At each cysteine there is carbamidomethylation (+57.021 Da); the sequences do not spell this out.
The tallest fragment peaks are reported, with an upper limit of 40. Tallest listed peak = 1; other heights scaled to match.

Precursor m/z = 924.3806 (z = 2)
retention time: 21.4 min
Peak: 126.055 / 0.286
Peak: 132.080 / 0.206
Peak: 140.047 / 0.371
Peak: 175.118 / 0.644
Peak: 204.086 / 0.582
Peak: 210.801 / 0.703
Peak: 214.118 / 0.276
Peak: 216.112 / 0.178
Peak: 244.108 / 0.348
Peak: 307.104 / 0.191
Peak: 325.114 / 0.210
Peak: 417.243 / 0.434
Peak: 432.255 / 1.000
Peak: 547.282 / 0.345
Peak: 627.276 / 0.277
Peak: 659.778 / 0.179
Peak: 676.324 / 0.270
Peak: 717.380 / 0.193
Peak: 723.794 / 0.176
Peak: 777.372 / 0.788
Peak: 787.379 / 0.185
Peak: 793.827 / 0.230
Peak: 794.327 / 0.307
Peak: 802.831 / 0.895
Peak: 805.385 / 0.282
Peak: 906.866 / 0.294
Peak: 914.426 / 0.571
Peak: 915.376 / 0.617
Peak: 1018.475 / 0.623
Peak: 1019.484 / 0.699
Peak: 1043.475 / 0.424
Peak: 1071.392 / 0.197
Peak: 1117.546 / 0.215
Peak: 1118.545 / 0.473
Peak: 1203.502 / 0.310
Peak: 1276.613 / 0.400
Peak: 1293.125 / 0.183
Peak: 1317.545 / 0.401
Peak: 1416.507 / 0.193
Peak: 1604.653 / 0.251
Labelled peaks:
* 175.118 = y1 +R
* 432.255 = y4 +ASV
* 547.282 = y5 +D
* 676.324 = y6 +E
* 777.372 = y7 +T
* 914.426 = y8 +H
* 1043.475 = y9 +E
* 1203.502 = y10 +C
* 1317.545 = y11 +N
* 723.794 = y12^2 +E
* 1604.653 = y14 +GT
* 802.831 = y14^2
* 244.108 = b2 +GW
* 1071.392 = b9
* 1416.507 = b12 +TED
* 793.827 = y14-H2O^2
* 216.112 = a2
* 915.376 = p-H2O^2
* 794.327 = y14-H2O^2 iso1
Proposed sequence: GWGTENCEHTEDASVR
Confidence: very strong
Chemical formula: C74H110N24O30S
Monoisotopic mass: 1846.7540 Da
Precursor error: -4.0 ppm
Cleavages seen: 11 of 15
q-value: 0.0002
Precursor neutral mass: 1846.747 Da

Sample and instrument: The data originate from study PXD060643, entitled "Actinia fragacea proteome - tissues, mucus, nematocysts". The origin of the sample is Actinia fragacea. Recorded for this sample: extract: SDT buffer protein extract, trypsin digest. The peptides come from proteins digested with trypsin. The data come from Q Exactive HF.